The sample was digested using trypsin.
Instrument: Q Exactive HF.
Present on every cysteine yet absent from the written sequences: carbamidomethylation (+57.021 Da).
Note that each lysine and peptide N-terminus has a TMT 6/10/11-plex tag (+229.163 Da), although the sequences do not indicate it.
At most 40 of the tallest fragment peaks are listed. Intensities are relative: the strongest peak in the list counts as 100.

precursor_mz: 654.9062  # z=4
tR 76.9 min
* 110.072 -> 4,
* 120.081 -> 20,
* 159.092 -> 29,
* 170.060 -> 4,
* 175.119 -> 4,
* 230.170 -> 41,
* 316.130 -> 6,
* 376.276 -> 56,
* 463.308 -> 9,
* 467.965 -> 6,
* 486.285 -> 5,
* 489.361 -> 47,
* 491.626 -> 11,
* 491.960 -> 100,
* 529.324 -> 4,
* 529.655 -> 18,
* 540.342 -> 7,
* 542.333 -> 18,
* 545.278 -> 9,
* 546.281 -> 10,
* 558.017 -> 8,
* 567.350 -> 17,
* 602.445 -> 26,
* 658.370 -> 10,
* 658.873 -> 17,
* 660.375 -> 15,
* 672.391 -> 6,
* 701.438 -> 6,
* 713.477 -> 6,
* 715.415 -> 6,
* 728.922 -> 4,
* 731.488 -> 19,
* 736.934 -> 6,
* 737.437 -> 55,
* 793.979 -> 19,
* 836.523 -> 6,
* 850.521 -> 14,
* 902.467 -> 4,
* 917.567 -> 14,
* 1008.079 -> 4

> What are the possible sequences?
* KNNGKEDLIWEILK - 0.99

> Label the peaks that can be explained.
376.276 [y1] | 489.361 [y2] | 602.445 [y3] | 731.488 [y4] | 917.567 [y5] | 737.437 [b7^2+] | 491.960 [b7^3+] | 793.979 [b8^2+] | 529.655 [b8^3+] | 850.521 [b9^2+] | 567.350 [b9^3+] | 1008.079 [b11^2+] | 672.391 [b11^3+] | 713.477 [y4-H2O] | 728.922 [b7-NH3^2+] | 316.130 [internal WE] | 658.370 [internal NGKE] | 715.415 [internal KEDL] | 159.092 [imm W] | 230.170 [whole tag]

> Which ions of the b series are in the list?
b7, b8, b9 and b11.

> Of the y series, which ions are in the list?
y1, y2, y3, y4 and y5.

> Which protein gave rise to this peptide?
Serotransferrin (Tf, Q921I1), residues 274 to 287.